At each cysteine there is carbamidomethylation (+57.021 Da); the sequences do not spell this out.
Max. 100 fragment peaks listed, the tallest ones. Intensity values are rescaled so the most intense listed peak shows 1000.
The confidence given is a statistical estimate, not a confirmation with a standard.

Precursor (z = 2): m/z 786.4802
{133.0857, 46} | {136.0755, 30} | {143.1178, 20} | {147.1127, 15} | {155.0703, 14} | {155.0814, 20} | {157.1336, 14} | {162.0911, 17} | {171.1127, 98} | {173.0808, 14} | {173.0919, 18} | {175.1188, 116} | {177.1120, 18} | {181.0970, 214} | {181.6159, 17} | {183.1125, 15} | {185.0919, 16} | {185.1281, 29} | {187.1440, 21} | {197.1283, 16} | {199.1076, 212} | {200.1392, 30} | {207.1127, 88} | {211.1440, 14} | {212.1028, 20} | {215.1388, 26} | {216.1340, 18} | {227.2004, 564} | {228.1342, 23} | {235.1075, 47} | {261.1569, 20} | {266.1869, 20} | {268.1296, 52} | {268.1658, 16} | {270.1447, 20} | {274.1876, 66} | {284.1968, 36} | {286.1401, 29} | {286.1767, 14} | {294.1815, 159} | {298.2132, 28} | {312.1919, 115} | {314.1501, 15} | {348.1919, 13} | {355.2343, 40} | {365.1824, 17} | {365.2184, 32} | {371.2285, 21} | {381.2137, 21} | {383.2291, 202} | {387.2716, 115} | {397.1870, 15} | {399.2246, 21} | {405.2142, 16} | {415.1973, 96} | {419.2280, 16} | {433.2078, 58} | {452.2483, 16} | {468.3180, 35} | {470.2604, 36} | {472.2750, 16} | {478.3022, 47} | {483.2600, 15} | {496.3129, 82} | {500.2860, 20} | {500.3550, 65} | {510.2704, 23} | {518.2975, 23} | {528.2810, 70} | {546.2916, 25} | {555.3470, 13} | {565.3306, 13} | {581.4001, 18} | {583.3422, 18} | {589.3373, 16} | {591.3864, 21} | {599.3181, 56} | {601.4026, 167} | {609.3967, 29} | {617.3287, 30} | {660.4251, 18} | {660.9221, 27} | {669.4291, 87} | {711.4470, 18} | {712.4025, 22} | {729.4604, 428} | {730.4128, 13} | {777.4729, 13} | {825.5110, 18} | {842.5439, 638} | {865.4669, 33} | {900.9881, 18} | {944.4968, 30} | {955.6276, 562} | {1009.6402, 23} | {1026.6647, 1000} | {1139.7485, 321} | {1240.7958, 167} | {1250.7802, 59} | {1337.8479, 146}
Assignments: y9 = 1026.6647; y7 = 842.5439; y8 = 955.6276; y6 = 729.4604; y10 = 1139.7485; internal PT-H2O = 181.0970; internal PT = 199.1076; internal PTIA = 383.2291; y5 = 601.4026; y11 = 1240.7958; internal PTI-H2O = 294.1815; y12 = 1337.8479; y1 = 175.1188; internal PTI = 312.1919; y3 = 387.2716; internal PT-CO = 171.1127; b4-H2O = 415.1973; a2 = 207.1127; y12^2 = 669.4291; internal PTIAL = 496.3129; b5-H2O = 528.2810; y2 = 274.1876; y4 = 500.3550; b4 = 433.2078; b6-H2O = 599.3181; internal SPT-H2O = 268.1296; b2 = 235.1075; internal LLQ = 355.2343; b6 = 617.3287; internal SPT = 286.1401; internal PTIALL = 609.3967; internal IA = 185.1281; internal IAL = 298.2132; y12-NH3^2 = 660.9221; internal TI = 215.1388; b5 = 546.2916; y9-NH3 = 1009.6402; a5 = 518.2975; b7-H2O = 712.4025; internal SPTI = 399.2246; internal TI-CO = 187.1440; y7-NH3 = 825.5110; y12-H2O^2 = 660.4251; y6-H2O = 711.4470; a4 = 405.2142; internal TI-H2O = 197.1283; a6 = 589.3373; internal TIA-H2O = 268.1658; internal SP = 185.0919; b3-H2O = 314.1501; internal IA-CO = 157.1336; internal TIA = 286.1767; b7 = 730.4128; precursor-H2O^2 = 777.4729
Sequences that fit:
1. FSPTIALLQTLLVR (0.99)
Chemical formula: C74H126N18O19 | Calculated monoisotopic mass: 1570.9447 Da | Share of listed intensity explained: 79% | Neutral mass: 1570.946 Da | Order not shown by the fragments: F1-S2

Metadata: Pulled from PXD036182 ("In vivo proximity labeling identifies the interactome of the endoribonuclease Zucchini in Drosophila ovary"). The sample comes from Drosophila melanogaster. Experimental condition: material: ovary; genotype: transgenic Zucchini-TurboID; treatment: bait: Zucchini-TurboID; extract: streptavidin-enriched biotinylated peptides. Digestion of the proteins employed trypsin. Peptides were fragmented with HCD and the spectra were recorded on Orbitrap Eclipse.